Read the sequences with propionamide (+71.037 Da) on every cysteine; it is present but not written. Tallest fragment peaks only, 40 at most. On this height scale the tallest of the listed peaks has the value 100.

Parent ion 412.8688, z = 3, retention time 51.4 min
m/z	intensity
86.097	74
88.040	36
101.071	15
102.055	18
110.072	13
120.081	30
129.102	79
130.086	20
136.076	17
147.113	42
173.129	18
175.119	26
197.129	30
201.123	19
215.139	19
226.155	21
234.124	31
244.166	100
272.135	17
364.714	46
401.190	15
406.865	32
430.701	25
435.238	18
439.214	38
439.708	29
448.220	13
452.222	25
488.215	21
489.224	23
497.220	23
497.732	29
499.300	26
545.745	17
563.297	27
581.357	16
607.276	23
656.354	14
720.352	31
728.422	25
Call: EIDLVNRDPK with a calcium ion in place of two protons (+37.947 Da); the site is not settled - 0.35
Marked peaks: 147.113 -> y1; 244.166 -> y2; 497.732 -> y8++; 439.708 -> b7++; 497.220 -> b8++; 545.745 -> b9++; 129.102 -> y1-H2O; 130.086 -> y1-NH3; 226.155 -> y2-H2O; 489.224 -> y8-NH3++; 430.701 -> b7-H2O++; 488.215 -> b8-H2O++; 102.055 -> a1; 215.139 -> a2; 406.865 -> prec-H2O+++; 272.135 -> internal-RD; 86.097 -> immonium L/I; 88.040 -> immonium D

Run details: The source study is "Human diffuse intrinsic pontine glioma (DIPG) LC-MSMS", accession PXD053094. Sample organism: Homo sapiens. Recorded for this sample: material: anti-Flag immunoprecipitate from whole-cell lysate; extract: Flag affinity pull-down, SDS-PAGE gel bands. Proteolytic enzyme: trypsin. Measured on Q Exactive HF (HCD).